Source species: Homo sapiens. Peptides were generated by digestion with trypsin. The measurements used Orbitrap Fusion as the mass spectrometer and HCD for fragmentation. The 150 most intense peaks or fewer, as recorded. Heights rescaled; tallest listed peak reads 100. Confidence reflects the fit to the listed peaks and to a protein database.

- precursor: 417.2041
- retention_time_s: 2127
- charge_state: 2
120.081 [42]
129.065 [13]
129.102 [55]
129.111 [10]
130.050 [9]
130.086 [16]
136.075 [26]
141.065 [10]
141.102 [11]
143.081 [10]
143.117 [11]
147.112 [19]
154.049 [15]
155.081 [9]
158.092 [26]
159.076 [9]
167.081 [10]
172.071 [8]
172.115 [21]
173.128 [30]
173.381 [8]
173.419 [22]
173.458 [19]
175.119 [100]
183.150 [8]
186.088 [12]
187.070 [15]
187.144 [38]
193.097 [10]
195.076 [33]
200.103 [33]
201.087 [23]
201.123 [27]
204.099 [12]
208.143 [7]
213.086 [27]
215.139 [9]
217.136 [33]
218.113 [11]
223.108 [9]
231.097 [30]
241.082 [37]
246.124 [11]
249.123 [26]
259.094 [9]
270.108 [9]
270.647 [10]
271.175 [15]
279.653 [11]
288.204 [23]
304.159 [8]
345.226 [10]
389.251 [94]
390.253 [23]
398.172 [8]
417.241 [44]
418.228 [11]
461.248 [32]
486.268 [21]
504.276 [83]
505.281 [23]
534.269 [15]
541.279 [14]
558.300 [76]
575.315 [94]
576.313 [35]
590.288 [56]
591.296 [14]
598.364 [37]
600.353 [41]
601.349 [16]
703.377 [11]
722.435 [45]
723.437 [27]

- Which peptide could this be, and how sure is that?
  EEADTLR
Probability correct: 99%
Next best: none found

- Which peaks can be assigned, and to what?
  175.119: y1
575.315: y5
389.251: y3
504.276: y4
241.082: b2-H2O
576.313: y5 isotope
231.097: a2
158.092: y1-NH3
505.281: y4 isotope
390.253: y3 isotope
288.204: y2
486.268: y4-H2O
271.175: y2-NH3
279.653: y5-NH3++
259.094: b2